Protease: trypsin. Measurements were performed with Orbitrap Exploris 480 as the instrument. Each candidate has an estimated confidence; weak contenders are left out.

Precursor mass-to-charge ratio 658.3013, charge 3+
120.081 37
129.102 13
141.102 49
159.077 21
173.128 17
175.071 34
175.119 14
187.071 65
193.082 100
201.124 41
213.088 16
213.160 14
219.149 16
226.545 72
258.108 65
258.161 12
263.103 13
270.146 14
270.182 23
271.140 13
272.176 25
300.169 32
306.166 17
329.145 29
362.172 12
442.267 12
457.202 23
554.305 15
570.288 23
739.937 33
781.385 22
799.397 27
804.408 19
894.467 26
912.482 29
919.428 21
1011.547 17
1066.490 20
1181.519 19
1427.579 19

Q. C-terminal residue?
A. Arginine (R).

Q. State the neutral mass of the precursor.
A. 1971.882 Da, calculated as (m/z − 1.00728) × 3.

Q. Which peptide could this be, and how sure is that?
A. IWVFDMDFDSYHLER
Estimated confidence: almost certain, 99%
Alternatives: nothing close

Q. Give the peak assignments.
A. {"imm F": 120.081, "b2": 300.169, "a2": 272.176, "y7": 919.428, "y8": 1066.490, "y9": 1181.519, "y6": 804.408, "y11": 1427.579, "y4": 554.305, "y1": 175.119, "int VFD": 362.172}